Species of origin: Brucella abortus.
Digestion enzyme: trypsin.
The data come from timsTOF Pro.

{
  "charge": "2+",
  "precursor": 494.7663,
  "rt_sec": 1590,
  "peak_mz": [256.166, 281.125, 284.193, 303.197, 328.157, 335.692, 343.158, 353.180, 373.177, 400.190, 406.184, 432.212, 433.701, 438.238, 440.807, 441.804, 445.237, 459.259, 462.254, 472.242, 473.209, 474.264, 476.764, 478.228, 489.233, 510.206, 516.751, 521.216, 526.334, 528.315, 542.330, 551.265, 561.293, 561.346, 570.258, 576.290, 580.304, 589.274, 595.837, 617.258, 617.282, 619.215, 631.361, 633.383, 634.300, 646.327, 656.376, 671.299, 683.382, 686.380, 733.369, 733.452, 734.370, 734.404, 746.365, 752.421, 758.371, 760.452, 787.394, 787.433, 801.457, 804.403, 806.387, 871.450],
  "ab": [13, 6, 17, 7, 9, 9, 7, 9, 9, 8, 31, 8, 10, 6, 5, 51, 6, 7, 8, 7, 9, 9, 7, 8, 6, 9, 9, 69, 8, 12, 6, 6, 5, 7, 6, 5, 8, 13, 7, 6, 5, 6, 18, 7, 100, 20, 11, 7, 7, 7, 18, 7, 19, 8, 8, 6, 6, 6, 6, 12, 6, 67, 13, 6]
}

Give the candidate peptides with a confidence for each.
AIAVLDAC[+57.0215]R
Match probability: 99%

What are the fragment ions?
634.300  y5
521.216  y4
804.403  y7
406.184  y3
733.369  y6
256.166  b3

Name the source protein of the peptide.
CinA, competence/damage-inducible protein CinA (cinA, Q57D17), residues 10 to 18.

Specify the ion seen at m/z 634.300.
m/z: 634.300 | Ion: y5 | Description: the last 5 residues (LDACR), charge 1+